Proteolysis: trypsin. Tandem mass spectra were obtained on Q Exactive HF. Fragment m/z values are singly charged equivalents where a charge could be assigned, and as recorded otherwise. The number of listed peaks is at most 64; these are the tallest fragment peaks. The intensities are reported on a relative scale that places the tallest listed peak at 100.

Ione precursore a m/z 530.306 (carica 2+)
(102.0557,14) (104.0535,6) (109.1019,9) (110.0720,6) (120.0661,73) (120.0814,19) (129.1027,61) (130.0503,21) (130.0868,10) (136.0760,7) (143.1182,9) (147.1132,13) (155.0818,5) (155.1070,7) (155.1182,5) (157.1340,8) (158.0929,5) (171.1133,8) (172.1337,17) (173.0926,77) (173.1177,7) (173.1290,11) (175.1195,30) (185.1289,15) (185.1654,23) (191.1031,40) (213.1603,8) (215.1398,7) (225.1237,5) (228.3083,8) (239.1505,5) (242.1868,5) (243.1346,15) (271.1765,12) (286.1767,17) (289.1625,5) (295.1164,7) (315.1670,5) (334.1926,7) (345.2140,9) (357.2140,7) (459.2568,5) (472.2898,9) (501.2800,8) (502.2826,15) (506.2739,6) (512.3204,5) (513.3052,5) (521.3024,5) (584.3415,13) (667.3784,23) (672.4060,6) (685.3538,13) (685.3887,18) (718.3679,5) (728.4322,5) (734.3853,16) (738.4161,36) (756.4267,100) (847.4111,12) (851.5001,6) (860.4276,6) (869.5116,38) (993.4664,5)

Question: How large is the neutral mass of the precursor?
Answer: Computed: 1058.597 Da. Method: (m/z − 1.00728) × 2.

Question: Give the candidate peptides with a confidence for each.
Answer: KLEAAATALAT
How sure: 99%
Other candidates: nothing close

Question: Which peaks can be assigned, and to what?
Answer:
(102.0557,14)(y1-H2O) (104.0535,6)(?) (109.1019,9)(?) (110.0720,6)(?) (120.0661,73)(y1) (120.0814,19)(?) (129.1027,61)(?) (130.0503,21)(?) (130.0868,10)(?) (136.0760,7)(?) (143.1182,9)(?) (147.1132,13)(?) (155.0818,5)(?) (155.1070,7)(?) (155.1182,5)(?) (157.1340,8)(int AL-CO) (158.0929,5)(?) (171.1133,8)(?) (172.1337,17)(?) (173.0926,77)(y2-H2O) (173.1177,7)(?) (173.1290,11)(?) (175.1195,30)(?) (185.1289,15)(int AL) (185.1654,23)(?) (191.1031,40)(y2) (213.1603,8)(?) (215.1398,7)(int LE-CO) (225.1237,5)(int LE-H2O) (228.3083,8)(?) (239.1505,5)(?) (242.1868,5)(b2) (243.1346,15)(int LE) (271.1765,12)(?) (286.1767,17)(y3-H2O) (289.1625,5)(?) (295.1164,7)(?) (315.1670,5)(int AAAT) (334.1926,7)(b7-H2O^2) (345.2140,9)(?) (357.2140,7)(y4-H2O) (459.2568,5)(?) (472.2898,9)(?) (501.2800,8)(?) (502.2826,15)(?) (506.2739,6)(?) (512.3204,5)(?) (513.3052,5)(b5) (521.3024,5)(p-H2O^2) (584.3415,13)(b6) (667.3784,23)(b7-H2O) (672.4060,6)(?) (685.3538,13)(?) (685.3887,18)(b7) (718.3679,5)(?) (728.4322,5)(a8) (734.3853,16)(?) (738.4161,36)(b8-H2O) (756.4267,100)(b8) (847.4111,12)(?) (851.5001,6)(b9-H2O) (860.4276,6)(?) (869.5116,38)(b9) (993.4664,5)(?)

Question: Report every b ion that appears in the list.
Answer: b2, b5, b6, b7, b8 and b9.

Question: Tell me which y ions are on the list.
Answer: y1 and y2.